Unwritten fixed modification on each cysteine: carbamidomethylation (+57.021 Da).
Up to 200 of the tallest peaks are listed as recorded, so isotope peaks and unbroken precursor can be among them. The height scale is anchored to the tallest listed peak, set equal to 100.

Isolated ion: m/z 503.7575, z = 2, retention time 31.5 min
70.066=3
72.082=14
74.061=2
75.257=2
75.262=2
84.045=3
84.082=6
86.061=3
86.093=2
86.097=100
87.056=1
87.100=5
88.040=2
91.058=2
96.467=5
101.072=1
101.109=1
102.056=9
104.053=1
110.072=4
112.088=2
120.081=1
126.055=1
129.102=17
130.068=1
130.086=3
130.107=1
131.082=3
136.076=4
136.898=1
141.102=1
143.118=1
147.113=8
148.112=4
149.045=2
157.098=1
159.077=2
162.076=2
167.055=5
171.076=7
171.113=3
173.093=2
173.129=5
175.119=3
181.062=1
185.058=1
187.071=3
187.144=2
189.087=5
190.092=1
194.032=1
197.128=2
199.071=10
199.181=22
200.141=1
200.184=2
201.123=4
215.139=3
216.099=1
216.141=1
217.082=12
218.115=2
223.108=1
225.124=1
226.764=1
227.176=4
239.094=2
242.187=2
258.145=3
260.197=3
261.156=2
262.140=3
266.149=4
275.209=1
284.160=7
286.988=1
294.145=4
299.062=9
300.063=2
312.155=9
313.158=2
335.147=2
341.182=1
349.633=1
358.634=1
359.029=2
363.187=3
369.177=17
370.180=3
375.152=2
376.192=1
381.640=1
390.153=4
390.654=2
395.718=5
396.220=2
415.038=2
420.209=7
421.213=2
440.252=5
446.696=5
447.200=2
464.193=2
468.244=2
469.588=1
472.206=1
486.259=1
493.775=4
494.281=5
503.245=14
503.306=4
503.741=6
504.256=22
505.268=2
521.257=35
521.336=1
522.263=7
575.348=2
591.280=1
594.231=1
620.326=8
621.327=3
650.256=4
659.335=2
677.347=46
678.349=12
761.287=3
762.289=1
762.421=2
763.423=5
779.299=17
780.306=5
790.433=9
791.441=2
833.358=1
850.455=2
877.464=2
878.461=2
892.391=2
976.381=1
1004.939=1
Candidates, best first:
1) ESIGVTGTDK (99%)
Modifications: none; Elemental formula: C41H71N11O18; Calculated mass: 1005.4979 Da; Precursor mass error: +2.6 ppm; Explained intensity: 58%; Bonds covered: 9 of 9; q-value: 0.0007; Measured neutral mass: 1005.500 Da
Peak identities:
  72.08 V immonium
  74.06 T immonium
  84.05 E-H2O immonium
  84.08 K-NH3 immonium
  86.10 L/I immonium
  87.10 L/I immonium M+1
  88.04 D immonium
  101.11 K immonium
  102.06 a1
  129.10 y1-H2O
  130.09 y1-NH3
  130.11 y1-H2O M+1
  131.08 internal-TG-CO
  143.12 internal-IG-CO
  147.11 y1
  157.10 internal-GV
  159.08 internal-TG
  171.11 internal-IG
  173.13 internal-SI-CO
  189.09 a2
  190.09 a2 M+1
  199.07 b2-H2O
  201.12 internal-SI
  217.08 b2
  258.15 internal-SIG
  262.14 y2
  312.16 b3-H2O
  313.16 b3-H2O M+1
  363.19 y3
  369.18 b4-H2O
  370.18 b4-H2O M+1
  375.15 internal-TGTD
  395.72 y8²⁺
  396.22 y8²⁺ M+1
  420.21 y4
  421.21 y4 M+1
  468.24 b5-H2O
  486.26 b5
  521.26 y5
  522.26 y5 M+1
  620.33 y6
  621.33 y6 M+1
  659.34 y7-H2O
  677.35 y7
  678.35 y7 M+1
  790.43 y8
  791.44 y8 M+1
  877.46 y9
  878.46 y9 M+1

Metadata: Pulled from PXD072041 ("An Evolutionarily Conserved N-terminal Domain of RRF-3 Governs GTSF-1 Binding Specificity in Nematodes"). Species in the dataset: Caenorhabditis briggsae and Pristionchus pacificus. Gravid adult lysate immunoprecipitation; short SDS-PAGE run, in-gel trypsin digestion, StageTip desalting; nano-LC C18 94 min gradient on Q Exactive Plus, top 10 data-dependent acquisition, label-free quantification with MaxQuant. Recorded for this sample: material: whole animals (gravid adults); genotype: wild type; treatment: IgG control (rabbit IgG); time: adult; extract: immunoprecipitation. Proteins were cut into peptides with trypsin. Spectra were acquired by HCD fragmentation; the instrument was Q Exactive Plus.